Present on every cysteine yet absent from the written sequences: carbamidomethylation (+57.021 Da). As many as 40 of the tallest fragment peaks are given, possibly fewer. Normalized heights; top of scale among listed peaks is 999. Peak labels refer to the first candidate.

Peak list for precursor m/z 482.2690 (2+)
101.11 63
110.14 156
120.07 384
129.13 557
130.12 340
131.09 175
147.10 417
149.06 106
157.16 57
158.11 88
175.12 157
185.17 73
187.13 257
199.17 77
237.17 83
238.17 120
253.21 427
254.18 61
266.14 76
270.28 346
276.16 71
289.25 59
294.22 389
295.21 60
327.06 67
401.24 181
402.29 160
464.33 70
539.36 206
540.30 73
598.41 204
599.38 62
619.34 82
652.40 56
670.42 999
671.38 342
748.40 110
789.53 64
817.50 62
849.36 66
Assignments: 120.07 -> immonium F | 129.13 -> y1-H2O | 147.10 -> y1 | 253.21 -> b2-NH3 | 270.28 -> b2 | 276.16 -> y2-H2O | 294.22 -> y2 | 652.40 -> b6-H2O | 670.42 -> b6 | 671.38 -> b6 M+1 | 789.53 -> a7 | 817.50 -> b7
Potential peptides:
  LRPTSDFK, probability 0.90
Modifications: none | Molecular formula: C43H70N12O13 | Monoisotopic mass: 962.5185 Da | Error: +5.1 ppm | Intensity explained: 56% | Organism: Trypanosoma brucei | Neutral mass: 962.523 Da | Order not fixed by the main ion series: L1-R2, P3-D6

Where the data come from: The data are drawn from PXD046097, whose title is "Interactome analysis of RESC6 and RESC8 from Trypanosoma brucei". Sample source (organism): Trypanosoma brucei. The study asks how the organizer protein RESC14 shapes protein interactions within the RNA editing substrate binding complex in Trypanosoma brucei mitochondria. RESC6 and RESC8 were TurboID-tagged in a RESC14 RNAi background, biotinylated mitochondrial proteins were pulled down with streptavidin, and the parental 29-13 cells served as the negative control. Biotin labelling (100 µM, 20 min), mitochondrial isolation, streptavidin bead pulldown, SDS-aided on-bead precipitation and trypsin digestion; nano-LC on a 65 cm CSH C18 column, Orbitrap Fusion Lumos, DDA with HCD and ion trap MS2. Recorded for this sample: strain: procyclic form 29-13; material: mitochondrial extract; extract: streptavidin pulldown of biotinylated proteins; genotype: RESC6-TurboID, RESC14 RNAi. Digest: trypsin. Instrument: Orbitrap Fusion Lumos (fragmentation by HCD). Fragments were measured at unit resolution, so match them within 0.5 m/z.